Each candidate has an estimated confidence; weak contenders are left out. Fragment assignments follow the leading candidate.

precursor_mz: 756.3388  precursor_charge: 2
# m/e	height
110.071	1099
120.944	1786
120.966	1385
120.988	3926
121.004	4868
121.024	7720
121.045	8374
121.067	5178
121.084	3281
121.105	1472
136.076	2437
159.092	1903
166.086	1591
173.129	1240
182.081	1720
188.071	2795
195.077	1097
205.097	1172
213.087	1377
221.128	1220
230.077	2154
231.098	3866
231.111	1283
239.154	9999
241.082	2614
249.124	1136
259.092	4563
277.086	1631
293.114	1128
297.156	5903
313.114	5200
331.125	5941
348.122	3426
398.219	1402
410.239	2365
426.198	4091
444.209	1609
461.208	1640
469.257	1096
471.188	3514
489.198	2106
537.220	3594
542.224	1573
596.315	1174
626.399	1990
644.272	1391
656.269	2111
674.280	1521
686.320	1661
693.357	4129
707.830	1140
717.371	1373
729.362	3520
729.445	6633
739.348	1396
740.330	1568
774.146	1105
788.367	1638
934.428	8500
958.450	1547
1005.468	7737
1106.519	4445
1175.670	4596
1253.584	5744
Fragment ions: y1 (182.081) | y4 (537.220) | y5 (674.280) | y7 (934.428) | y8 (1005.468) | y9 (1106.519) | y10 (1253.584) | b2 (259.092) | y2-H2O (293.114) | y5-H2O (656.269) | b2-H2O (241.082) | b4-H2O (489.198) | a2 (231.098) | int(FLH) (398.219) | int(AFLH) (469.257) | imm H (110.071) | imm Y (136.076)
Hits:
#1 EEFTAFLHPEEY (confident, 99%)
Modifications: none; Chemical formula: C71H94N14O23; Monoisotopic mass: 1510.6616 Da; Precursor mass error: +0.9 ppm; Explained intensity: 29%; Cleavages seen: 7 of 11; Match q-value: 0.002; Protein match: Calumenin (CALU, O43852); Residues: 174-185; Species: Homo sapiens; Measured neutral mass: 1510.663 Da; Residues the ladder does not order: F6-L7, P9-E11

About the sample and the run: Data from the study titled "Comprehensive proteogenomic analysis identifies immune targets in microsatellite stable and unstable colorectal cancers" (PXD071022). The specimen is from Homo sapiens. Sample details: material: primary tumor tissue (large intestine); clinical group: colorectal adenocarcinoma; extract: HLA class I peptides (W6/32 immunoprecipitation). The spectra come from peptides that were not subjected to protease digestion. Spectrometer: Orbitrap Ascend.